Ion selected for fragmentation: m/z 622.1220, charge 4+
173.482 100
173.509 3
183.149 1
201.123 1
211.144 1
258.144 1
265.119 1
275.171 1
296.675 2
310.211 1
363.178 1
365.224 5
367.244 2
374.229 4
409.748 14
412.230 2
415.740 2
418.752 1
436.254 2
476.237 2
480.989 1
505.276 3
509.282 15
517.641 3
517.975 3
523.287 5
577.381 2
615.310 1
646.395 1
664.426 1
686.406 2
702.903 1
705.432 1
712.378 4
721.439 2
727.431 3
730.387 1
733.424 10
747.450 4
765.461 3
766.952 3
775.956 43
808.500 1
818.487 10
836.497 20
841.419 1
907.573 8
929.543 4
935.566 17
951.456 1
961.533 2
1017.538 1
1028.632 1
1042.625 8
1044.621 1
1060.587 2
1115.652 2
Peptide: RPIPISTAVPPIQSPLPVIPHQK
Match probability: 99%
Other possibilities: none
Modified residues: none; Elemental formula: C116H193N31O29; Calculated mass: 2484.4580 Da; Bond coverage: 13 of 22; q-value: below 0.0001; Order not fixed by the main ion series: R1-I3, P4-I5, S6-T7, P11-Q13, P15-L16, V18-I19, Q22-K23
Assigned peaks: PI-CO internal = 183.149, IS internal = 201.123, PI internal = 211.144, y2-NH3 = 258.144, y2 = 275.171, LPV internal = 310.211, PHQ internal = 363.178, b3 = 367.244, b7-H2O 2+ = 374.229, y7 2+ = 409.748, y3 = 412.230, b8 2+ = 418.752, PPIQ internal = 436.254, y4 = 509.282, y14 3+ = 517.641, y14 3+ iso1 = 517.975, PPIQS internal = 523.287, b5 = 577.381, y6 = 721.439, y13 2+ = 727.431, b7-H2O = 747.450, b7 = 765.461, y14-H2O 2+ = 766.952, y14 2+ = 775.956, a8 = 808.500, y7 = 818.487, b8 = 836.497, a9 = 907.573, b9 = 935.566, y9 = 1028.632, y10 = 1115.652

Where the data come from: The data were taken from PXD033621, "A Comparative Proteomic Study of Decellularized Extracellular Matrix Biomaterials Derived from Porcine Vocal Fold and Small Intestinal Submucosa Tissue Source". Biological source: Sus scrofa. Recorded for this sample: material: vocal fold; treatment: decellularized. The digesting enzyme was trypsin. Note that the instrument was Orbitrap Fusion.